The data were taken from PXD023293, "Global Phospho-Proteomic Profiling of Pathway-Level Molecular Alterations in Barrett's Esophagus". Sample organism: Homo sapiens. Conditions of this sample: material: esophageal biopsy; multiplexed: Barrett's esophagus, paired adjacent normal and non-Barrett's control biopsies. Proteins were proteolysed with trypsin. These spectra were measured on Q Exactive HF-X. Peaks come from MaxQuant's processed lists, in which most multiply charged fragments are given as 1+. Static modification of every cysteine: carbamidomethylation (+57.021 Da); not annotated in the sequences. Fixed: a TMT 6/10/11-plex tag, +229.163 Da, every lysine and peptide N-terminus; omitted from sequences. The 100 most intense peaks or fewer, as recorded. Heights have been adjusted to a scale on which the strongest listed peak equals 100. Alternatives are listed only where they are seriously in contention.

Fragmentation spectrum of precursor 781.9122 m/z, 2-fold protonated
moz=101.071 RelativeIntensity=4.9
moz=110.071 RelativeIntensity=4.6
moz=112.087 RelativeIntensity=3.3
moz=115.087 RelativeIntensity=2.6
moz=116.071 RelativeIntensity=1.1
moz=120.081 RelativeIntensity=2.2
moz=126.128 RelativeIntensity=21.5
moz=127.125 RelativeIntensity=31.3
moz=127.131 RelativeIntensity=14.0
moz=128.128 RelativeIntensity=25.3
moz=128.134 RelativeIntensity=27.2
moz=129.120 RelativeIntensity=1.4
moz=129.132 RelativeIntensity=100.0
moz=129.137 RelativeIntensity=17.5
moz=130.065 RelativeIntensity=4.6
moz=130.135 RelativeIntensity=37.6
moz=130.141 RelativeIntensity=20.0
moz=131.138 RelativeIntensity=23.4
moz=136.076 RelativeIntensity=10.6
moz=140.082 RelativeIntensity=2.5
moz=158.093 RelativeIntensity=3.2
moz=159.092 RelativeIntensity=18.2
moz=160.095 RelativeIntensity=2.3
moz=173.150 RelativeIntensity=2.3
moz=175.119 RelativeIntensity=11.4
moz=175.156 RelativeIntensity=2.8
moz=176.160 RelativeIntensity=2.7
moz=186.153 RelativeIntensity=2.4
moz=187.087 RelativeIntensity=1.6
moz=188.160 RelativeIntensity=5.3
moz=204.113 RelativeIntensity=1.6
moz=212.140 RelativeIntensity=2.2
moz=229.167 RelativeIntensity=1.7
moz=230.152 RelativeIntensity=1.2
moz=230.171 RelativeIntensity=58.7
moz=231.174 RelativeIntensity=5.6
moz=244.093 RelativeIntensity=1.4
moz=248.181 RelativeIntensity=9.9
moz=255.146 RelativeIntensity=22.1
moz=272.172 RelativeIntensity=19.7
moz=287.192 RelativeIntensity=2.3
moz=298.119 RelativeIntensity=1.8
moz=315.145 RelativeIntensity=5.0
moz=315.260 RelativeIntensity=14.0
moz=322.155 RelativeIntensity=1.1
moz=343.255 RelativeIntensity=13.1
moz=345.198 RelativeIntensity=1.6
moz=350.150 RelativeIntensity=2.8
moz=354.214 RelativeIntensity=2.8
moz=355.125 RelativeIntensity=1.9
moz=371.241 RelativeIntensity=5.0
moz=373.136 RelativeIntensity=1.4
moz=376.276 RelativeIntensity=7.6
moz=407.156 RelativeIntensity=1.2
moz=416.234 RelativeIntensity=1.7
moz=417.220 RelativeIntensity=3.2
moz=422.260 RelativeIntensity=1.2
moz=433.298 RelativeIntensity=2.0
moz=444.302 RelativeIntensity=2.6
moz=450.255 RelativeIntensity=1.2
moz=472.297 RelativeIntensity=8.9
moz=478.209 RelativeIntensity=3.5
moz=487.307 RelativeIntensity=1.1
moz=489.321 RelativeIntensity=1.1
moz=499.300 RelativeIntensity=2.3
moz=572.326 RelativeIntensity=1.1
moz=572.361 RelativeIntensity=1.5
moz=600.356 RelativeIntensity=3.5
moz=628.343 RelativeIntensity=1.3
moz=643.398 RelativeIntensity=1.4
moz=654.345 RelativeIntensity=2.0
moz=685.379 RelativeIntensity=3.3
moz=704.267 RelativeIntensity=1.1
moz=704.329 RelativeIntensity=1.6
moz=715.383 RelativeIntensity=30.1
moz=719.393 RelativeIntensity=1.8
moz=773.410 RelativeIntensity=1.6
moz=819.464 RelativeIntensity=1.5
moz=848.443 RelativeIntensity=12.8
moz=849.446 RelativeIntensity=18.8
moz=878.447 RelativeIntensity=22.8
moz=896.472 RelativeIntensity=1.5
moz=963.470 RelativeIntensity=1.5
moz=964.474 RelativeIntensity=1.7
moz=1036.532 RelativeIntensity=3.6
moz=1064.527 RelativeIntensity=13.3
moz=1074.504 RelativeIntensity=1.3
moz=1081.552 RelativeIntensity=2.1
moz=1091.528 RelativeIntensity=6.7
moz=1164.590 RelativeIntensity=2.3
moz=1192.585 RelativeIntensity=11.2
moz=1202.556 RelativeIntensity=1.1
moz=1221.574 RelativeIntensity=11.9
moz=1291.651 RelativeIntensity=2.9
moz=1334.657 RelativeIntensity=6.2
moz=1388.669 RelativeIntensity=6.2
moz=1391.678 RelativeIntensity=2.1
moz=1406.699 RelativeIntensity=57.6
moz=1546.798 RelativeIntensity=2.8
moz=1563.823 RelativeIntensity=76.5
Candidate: IEQDYWQVPR
Chance of being right: 99%
Lower-ranked matches: none
Modified residues: only the fixed ones; Chemical formula: C69[13C]4H108N17[15N]O20; Theoretical neutral mass: 1561.8092 Da; Mass error: +0.4 ppm; Matched intensity: 70%; Bond coverage: 9 of 9; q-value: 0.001; Protein's organism: Homo sapiens; Order taken from the database: none
Annotation: 101.07 imm. Q, 112.09 imm. R-NH3, 126.13 reporter, 127.13 reporter, 127.13 reporter, 128.13 reporter, 128.13 reporter, 129.13 reporter, 129.14 reporter, 130.14 reporter, 130.14 reporter, 131.14 reporter, 136.08 imm. Y, 158.09 y_1-NH3, 159.09 imm. W, 160.10 imm. W isotope, 175.12 y_1, 230.17 cleaved tag, 231.17 cleaved tag isotope, 255.15 y_2-NH3, 272.17 y_2, 315.26 a_1, 343.26 b_1, 354.21 y_3-NH3, 355.13 int EQD-H2O, 371.24 y_3, 373.14 int EQD, 407.16 int QDY, 444.30 a_2, 472.30 b_2, 478.21 int YWQ, 499.30 y_4, 572.36 a_3, 600.36 b_3, 685.38 y_5, 715.38 b_4, 848.44 y_6, 878.45 b_5, 963.47 y_7, 964.47 y_7 isotope, 1036.53 a_6, 1064.53 b_6, 1074.50 y_8-NH3, 1091.53 y_8, 1164.59 a_7, 1192.59 b_7, 1202.56 y_9-H2O, 1291.65 b_8